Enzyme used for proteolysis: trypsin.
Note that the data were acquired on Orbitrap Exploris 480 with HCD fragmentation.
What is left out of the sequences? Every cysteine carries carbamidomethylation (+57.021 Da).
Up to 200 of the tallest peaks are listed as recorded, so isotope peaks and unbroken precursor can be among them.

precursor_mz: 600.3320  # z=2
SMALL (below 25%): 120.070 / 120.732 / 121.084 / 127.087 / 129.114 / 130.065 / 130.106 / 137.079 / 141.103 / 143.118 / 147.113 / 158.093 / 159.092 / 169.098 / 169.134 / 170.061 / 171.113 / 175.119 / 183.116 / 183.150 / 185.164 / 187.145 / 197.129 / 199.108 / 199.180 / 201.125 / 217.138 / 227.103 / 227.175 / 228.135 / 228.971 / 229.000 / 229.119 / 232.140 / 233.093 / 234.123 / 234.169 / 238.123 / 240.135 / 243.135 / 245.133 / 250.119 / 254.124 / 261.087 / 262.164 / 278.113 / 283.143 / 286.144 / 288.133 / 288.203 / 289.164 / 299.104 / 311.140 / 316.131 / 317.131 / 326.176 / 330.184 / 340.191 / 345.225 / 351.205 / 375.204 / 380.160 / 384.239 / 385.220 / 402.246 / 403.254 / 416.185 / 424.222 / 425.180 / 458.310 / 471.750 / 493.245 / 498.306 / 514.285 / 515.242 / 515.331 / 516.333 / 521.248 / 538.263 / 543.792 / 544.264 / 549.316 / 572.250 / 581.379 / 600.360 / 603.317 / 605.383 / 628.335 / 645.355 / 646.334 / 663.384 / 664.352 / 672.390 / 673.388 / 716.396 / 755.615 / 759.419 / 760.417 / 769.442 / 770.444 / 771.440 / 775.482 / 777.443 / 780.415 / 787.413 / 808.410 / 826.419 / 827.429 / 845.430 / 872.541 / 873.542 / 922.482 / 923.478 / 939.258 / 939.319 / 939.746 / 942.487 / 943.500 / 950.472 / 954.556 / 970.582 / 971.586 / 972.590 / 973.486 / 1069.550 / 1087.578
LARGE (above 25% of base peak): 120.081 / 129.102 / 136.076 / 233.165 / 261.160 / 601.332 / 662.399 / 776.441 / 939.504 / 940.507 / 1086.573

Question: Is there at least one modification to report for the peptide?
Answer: None to report.

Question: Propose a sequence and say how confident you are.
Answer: IFYNFLNRI 0.99

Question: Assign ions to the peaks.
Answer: immonium F (120.081), immonium F isotope (121.084), immonium R (129.114), immonium Y (136.076), immonium Y isotope (137.079), int LN (228.135), a2 (233.165), a2 isotope (234.169), int YN-CO (250.119), b2 (261.160), b2 isotope (262.164), int YN (278.113), int FY-CO (283.143), y2 (288.203), int FY (311.140), int NFL (375.204), y3-NH3 (385.220), y3 (402.246), b3 (424.222), int FYN (425.180), y4-NH3 (498.306), y4 (515.331), y4 isotope (516.333), b4 (538.263), y8++ (543.792), int FYNF (572.250), y5 (662.399), y6-NH3 (759.419), y6-NH3 isotope (760.417), y6 (776.441), y6 isotope (777.443), b6-H2O (780.415), y7-NH3 (922.482), y7-NH3 isotope (923.478), y7 (939.504), y7 isotope (940.507), y8-NH3 (1069.550), y8 (1086.573), y8 isotope (1087.578)

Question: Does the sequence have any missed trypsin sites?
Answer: 1 found, after R8.

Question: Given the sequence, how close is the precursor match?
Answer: Referenced to the computed m/z of 600.3322, the error is -0.4 ppm.